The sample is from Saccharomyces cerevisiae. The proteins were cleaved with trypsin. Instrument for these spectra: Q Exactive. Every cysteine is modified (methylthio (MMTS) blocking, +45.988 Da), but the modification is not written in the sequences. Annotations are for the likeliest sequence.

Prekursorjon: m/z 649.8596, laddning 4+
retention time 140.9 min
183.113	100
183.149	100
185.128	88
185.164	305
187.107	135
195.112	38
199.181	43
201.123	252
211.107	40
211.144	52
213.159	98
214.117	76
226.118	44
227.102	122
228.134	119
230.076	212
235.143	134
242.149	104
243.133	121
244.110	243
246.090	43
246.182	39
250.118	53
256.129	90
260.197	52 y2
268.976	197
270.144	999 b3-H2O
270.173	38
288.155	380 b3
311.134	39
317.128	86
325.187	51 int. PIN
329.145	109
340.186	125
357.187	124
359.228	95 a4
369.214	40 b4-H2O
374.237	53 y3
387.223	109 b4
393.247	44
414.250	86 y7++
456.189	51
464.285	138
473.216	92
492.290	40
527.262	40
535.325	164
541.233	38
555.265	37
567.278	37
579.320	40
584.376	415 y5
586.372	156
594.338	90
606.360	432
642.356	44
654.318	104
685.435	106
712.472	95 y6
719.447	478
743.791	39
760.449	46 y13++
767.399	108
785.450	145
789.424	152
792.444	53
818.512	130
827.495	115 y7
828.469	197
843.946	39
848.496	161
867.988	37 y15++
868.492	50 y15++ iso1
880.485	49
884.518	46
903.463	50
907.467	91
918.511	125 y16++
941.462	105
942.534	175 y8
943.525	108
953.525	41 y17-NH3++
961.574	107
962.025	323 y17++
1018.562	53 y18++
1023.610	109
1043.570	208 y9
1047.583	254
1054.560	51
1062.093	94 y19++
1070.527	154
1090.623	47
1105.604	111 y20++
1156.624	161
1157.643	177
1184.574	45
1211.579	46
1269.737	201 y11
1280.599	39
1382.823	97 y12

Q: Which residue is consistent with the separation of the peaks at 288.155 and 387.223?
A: Here the gap is 99.068, a match for valine (V) with its residue mass of 99.068.

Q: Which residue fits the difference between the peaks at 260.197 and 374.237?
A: For a gap of 114.040, the match is asparagine (N), with residue mass 114.043.

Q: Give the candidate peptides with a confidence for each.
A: SSLVSSLSTNTHLLLTDDKPINLK
ID confidence: 99%

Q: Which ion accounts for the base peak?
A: m/z: 270.144 | Ion: b3-H2O | Description: the first 3 residues (SSL), charge 1+ after loss of water

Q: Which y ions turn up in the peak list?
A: y2, y3, y5, y6, y7, y8, y9, y11, y12, y13, y15, y16, y17, y18, y19 and y20.

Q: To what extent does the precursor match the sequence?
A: Error in ppm: -1.0 (calculated m/z 649.8603).

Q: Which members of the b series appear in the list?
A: b3 and b4.